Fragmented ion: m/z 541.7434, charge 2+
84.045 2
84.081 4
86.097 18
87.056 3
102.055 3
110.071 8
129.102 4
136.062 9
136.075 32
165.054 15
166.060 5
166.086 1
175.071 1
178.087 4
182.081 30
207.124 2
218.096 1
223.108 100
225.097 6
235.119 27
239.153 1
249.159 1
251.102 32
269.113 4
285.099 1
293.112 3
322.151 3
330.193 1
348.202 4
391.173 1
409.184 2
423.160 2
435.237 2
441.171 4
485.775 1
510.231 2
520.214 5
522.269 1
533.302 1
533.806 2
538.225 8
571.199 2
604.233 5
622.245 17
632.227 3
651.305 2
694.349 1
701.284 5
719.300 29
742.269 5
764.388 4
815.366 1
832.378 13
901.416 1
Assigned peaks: 84.045 E-H2O immonium | 86.097 L/I immonium | 102.055 E immonium | 110.071 H immonium | 136.075 Y immonium | 175.071 int(SS) | 182.081 y1 | 207.124 int(PH-CO) | 223.108 a2 | 225.097 int(HS) | 235.119 int(PH) | 251.102 b2 | 293.112 y2-H2O | 322.151 int(PHS) | 348.202 int(LPH) | 409.184 int(PHSS) | 435.237 int(LPHS) | 441.171 int(HSSE) | 538.225 int(PHSSE) | 604.233 y5-H2O | 622.245 y5 | 701.284 y6-H2O | 719.300 y6 | 832.378 y7 | 901.416 b8
Proposed sequence: SYLPHSSEY
Est. probability: 98%
Chemical formula: C49H67N11O17
Theoretical neutral mass: 1081.4716 Da
Explained intensity: 80%
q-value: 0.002
Organism: Homo sapiens

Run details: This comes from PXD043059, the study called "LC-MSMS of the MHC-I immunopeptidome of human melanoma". Species: Homo sapiens. Sample details: extract: MHC class I immunoprecipitated peptides. Digestion protocol: none (no protease). Recorded on orbitrap.